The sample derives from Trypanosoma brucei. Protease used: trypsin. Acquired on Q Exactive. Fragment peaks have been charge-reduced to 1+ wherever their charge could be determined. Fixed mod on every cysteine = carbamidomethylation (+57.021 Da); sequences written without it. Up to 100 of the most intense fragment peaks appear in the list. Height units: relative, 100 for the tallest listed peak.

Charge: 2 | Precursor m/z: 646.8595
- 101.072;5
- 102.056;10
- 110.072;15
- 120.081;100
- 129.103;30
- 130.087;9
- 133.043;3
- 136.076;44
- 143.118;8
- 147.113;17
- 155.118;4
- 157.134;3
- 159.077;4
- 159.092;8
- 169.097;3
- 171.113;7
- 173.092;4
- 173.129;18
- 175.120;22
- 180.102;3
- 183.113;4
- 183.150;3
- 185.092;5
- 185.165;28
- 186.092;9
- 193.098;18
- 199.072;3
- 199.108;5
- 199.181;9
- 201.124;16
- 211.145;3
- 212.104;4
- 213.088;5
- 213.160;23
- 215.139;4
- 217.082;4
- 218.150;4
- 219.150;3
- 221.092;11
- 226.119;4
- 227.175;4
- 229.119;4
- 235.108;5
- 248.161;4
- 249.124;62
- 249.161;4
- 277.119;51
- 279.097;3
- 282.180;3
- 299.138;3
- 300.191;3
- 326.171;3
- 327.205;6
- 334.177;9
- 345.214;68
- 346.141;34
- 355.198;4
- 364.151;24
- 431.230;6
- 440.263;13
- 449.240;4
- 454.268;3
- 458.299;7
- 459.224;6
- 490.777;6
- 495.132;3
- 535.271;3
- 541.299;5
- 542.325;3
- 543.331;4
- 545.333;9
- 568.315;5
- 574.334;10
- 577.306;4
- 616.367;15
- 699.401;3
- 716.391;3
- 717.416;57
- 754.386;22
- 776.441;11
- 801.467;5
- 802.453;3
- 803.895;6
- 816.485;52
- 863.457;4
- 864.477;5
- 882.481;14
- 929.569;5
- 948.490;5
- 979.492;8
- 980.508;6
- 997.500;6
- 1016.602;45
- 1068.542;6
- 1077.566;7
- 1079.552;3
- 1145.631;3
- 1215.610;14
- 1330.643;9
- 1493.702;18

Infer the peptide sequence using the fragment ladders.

The precursor ion at m/z 646.8595 carries charge 2+, so its neutral mass is 1291.704 Da.

The y series is read from the C-terminus and starts from water plus a proton (19.018):
y1 147.113: +128.095 = K
y2 248.161: +101.048 = T
y3 345.214: +97.053 = P
y4 458.299: +113.085 = L/I
y5 545.333: +87.034 = S
y6 616.367: +71.034 = A
y7 717.416: +101.049 = T
y8 816.485: +99.069 = V
y9 929.569: +113.084 = L/I
y10 1016.602: +87.033 = S
Mass difference, last y ion to MH+: 276.11 = a mass that would fit E + F

The b series is read from the N-terminus and starts from a proton (1.007):
b2 277.119: +276.112 = a mass that would fit E + F
b3 364.151: +87.032 = S

What the steps support is [gap 276.112]SLVTASLPTK; they leave the rest open. Read L as L or I.

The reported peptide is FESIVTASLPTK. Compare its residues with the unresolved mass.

Gap 276.112 -> FE (276.111)
The whole peptide comes to 1291.702 Da, against 1291.704 measured.

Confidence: confident, 99%
Fragment annotation:
y1 147.113
y2 248.161
y3 345.214
y4 458.299
y5 545.333
y6 616.367
y7 717.416
y8 816.485
y9 929.569
y10 1016.602
b2 277.119
b3 364.151
y1-18 129.103
y1-17 130.087
y3-18 327.205
y7-18 699.401
b3-18 346.141
b4-18 459.224
a2 249.124
AS internal 159.077
PT-28 internal 171.113
TA internal 173.092
SI-28 internal 173.129
SI-18 internal 183.113
LP-28 internal 183.150
IV-28 internal 185.165
ES-18 internal 199.072
PT internal 199.108
SI internal 201.124
LP internal 211.145
IV internal 213.160
ES internal 217.082
SIV-18 internal 282.180
SIV internal 300.191
imm. E 102.056
imm. F 120.081